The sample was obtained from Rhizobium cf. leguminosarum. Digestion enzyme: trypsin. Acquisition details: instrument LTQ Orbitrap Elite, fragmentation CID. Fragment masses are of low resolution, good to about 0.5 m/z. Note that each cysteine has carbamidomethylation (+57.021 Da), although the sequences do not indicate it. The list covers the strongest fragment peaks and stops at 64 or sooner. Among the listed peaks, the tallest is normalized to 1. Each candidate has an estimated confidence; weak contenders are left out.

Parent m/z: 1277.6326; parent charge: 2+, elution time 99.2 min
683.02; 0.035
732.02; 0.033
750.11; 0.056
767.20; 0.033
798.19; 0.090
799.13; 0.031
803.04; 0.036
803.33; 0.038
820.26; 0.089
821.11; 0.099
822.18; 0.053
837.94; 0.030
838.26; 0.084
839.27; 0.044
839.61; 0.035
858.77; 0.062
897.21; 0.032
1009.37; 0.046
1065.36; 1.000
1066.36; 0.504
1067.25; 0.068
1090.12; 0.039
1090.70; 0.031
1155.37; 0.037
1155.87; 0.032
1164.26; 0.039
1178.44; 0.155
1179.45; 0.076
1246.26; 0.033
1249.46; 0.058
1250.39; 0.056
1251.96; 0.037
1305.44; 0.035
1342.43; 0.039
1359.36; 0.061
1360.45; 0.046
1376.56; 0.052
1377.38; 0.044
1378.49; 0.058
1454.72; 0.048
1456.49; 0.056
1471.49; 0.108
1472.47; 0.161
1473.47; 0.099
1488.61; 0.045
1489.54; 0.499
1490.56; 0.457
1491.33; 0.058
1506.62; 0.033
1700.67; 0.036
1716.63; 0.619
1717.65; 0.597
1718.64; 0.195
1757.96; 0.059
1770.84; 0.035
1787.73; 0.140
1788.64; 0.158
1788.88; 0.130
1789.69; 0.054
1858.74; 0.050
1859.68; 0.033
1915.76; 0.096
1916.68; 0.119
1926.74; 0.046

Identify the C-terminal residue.
The residue is lysine (K).

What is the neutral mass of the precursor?
A neutral mass of 2553.251 Da follows from (m/z − 1.00728) × 2.

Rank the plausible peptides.
* NIFYTGAAPNQQAIPAVDYLMEK - 0.99

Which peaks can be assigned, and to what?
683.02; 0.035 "unknown"
732.02; 0.033 "unknown"
750.11; 0.056 "b7-NH3"
767.20; 0.033 "b7"
798.19; 0.090 "y6"
799.13; 0.031 "y6 isotope"
803.04; 0.036 "unknown"
803.33; 0.038 "unknown"
820.26; 0.089 "b8-H2O"
821.11; 0.099 "b8-NH3"
822.18; 0.053 "b8-NH3 isotope"
837.94; 0.030 "unknown"
838.26; 0.084 "b8"
839.27; 0.044 "b8 isotope"
839.61; 0.035 "unknown"
858.77; 0.062 "y15²⁺"
897.21; 0.032 "y7"
1009.37; 0.046 "unknown"
1065.36; 1.000 "y9"
1066.36; 0.504 "y9 isotope"
1067.25; 0.068 "unknown"
1090.12; 0.039 "unknown"
1090.70; 0.031 "unknown"
1155.37; 0.037 "unknown"
1155.87; 0.032 "unknown"
1164.26; 0.039 "unknown"
1178.44; 0.155 "y10"
1179.45; 0.076 "y10 isotope"
1246.26; 0.033 "unknown"
1249.46; 0.058 "y11"
1250.39; 0.056 "y11 isotope"
1251.96; 0.037 "unknown"
1305.44; 0.035 "b12"
1342.43; 0.039 "unknown"
1359.36; 0.061 "unknown"
1360.45; 0.046 "unknown"
1376.56; 0.052 "b13"
1377.38; 0.044 "b13 isotope"
1378.49; 0.058 "unknown"
1454.72; 0.048 "unknown"
1456.49; 0.056 "unknown"
1471.49; 0.108 "b14-H2O"
1472.47; 0.161 "b14-NH3"
1473.47; 0.099 "b14-NH3 isotope"
1488.61; 0.045 "y13-NH3"
1489.54; 0.499 "b14"
1490.56; 0.457 "b14 isotope"
1491.33; 0.058 "unknown"
1506.62; 0.033 "unknown"
1700.67; 0.036 "unknown"
1716.63; 0.619 "y15"
1717.65; 0.597 "y15 isotope"
1718.64; 0.195 "unknown"
1757.96; 0.059 "unknown"
1770.84; 0.035 "unknown"
1787.73; 0.140 "y16"
1788.64; 0.158 "y16 isotope"
1788.88; 0.130 "unknown"
1789.69; 0.054 "unknown"
1858.74; 0.050 "y17"
1859.68; 0.033 "y17 isotope"
1915.76; 0.096 "y18"
1916.68; 0.119 "y18 isotope"
1926.74; 0.046 "unknown"

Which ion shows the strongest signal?
The ion y9 gives the peak at m/z 1065.36; it corresponds to the last 9 residues (PAVDYLMEK), charge 1+.

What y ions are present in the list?
y6, y7, y9, y10, y11, y15, y16, y17 and y18.